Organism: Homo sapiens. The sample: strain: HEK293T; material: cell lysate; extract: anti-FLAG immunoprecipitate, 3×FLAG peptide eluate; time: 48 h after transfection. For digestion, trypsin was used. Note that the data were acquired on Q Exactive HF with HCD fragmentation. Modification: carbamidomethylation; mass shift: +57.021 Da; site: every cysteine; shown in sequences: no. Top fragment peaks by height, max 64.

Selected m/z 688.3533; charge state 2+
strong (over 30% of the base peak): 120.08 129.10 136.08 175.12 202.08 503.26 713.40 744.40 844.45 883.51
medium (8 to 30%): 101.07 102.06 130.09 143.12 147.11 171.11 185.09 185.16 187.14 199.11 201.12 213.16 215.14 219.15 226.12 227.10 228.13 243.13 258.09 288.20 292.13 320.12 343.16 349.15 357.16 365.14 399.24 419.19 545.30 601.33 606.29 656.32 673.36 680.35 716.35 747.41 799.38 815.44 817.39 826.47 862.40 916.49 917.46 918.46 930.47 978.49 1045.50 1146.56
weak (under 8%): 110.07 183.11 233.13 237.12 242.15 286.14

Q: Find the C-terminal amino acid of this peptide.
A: The residue is lysine (K).

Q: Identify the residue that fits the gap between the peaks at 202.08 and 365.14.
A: Observed 163.06, residue mass 163.06, matched to tyrosine (Y).

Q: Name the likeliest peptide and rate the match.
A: SNYQGLPLPCVK (near certain)

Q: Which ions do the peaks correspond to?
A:
147.11 y1+ +K
503.26 y4+ +PCV
713.40 y6+ +PL
883.51 y8+ +GL
202.08 b2+ +SN
365.14 b3+ +Y
129.10 y1-H2O+
130.09 y1-NH3+
349.15 internal-YQG
357.16 internal-PCV
101.07 Q immonium
136.08 Y immonium

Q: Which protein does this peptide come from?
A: SRSF protein kinase 1 (SRPK1, Q96SB4), residues 179 to 190.

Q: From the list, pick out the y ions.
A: y1, y4, y6 and y8.